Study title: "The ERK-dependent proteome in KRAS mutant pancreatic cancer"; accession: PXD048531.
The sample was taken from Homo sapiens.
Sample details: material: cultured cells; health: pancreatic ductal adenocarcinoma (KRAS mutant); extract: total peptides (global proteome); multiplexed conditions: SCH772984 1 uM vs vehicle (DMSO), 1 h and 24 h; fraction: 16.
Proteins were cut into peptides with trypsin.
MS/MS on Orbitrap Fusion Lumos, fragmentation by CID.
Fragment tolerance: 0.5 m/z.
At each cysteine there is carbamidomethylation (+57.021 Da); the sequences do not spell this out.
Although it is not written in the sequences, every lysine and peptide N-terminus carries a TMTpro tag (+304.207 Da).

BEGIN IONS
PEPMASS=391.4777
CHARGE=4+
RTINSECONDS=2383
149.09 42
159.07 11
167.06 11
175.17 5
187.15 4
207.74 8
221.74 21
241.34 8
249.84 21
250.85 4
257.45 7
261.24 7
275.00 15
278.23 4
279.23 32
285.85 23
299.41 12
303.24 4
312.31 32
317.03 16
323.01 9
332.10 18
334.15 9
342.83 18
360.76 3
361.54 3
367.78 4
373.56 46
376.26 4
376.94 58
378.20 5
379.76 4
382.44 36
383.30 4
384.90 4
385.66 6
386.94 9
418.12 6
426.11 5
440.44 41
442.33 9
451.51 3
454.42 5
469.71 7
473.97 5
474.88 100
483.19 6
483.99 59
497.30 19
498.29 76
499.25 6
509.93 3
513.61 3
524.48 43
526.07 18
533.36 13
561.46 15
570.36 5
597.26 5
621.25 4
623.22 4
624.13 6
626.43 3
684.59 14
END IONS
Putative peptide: HAGPIVSVWHR
Confidence: 99%
Calculated mass: 1561.8802 Da
Precursor error: +0.9 ppm
Share of listed intensity explained: 58%
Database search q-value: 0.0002
Protein's organism: Homo sapiens
Precursor neutral mass: 1561.882 Da
Order not shown by the fragments: P4-V6
Fragment ions:
ion	m/z
immonium W	159.07
y1	175.17
b1^2	221.74
y3^2	249.84
b3^2	285.85
y4^2	299.41
y2	312.31
y8^3	332.10
y5^2	342.83
b6^2	440.44
b1	442.33
b7-18^2	474.88
b7^2	483.99
y8^2	497.30
y3	498.29
y3+i	499.25
b8-18^2	524.48
y9^2	526.07
b8^2	533.36
y10^2	561.46
b3	570.36
b9^2	626.43
y5	684.59